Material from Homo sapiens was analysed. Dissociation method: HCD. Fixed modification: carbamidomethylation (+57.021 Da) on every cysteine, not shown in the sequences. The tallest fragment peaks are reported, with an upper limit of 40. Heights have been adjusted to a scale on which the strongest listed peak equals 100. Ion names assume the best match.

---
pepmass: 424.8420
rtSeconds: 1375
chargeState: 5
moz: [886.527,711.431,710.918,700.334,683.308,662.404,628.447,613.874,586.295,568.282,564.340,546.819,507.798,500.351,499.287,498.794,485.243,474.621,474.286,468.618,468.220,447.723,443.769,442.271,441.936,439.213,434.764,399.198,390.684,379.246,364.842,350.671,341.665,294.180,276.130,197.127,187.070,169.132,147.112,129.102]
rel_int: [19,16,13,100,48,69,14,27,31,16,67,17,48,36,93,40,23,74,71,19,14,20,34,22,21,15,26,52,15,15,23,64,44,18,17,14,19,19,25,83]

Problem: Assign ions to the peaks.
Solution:
y(1)-H2O	129.102
y(1)	147.112
int(PV-CO)	169.132
int(PV)	197.127
int(PPV)	294.180
b(6)-H2O^2	341.665
b(6)^2	350.671
y(6)^2	379.246
b(7)-NH3^2	390.684
b(7)^2	399.198
y(7)-H2O^2	434.764
b(8)-NH3^2	439.213
y(11)^3	441.936
y(11)^3 13C	442.271
y(7)^2	443.769
b(8)^2	447.723
b(4)-NH3	468.220
y(12)^3	474.286
y(12)^3 13C	474.621
b(4)	485.243
y(8)-H2O^2	498.794
y(8)-NH3^2	499.287
y(4)	500.351
y(8)^2	507.798
y(9)^2	564.340
b(5)-H2O	568.282
b(5)	586.295
y(10)^2	613.874
y(5)	628.447
y(11)^2	662.404
b(6)-NH3	683.308
b(6)	700.334
y(7)	886.527

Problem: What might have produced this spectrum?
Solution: QREATNPPVIQEEKPKKK (confidence 99%)

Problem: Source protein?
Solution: Protein disulfide-isomerase A3 (PDIA3, P30101), residues 481 to 498.

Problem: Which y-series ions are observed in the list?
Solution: y1, y4, y5, y6, y7, y8, y9, y10, y11 and y12.

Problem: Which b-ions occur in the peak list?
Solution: b4, b5, b6, b7 and b8.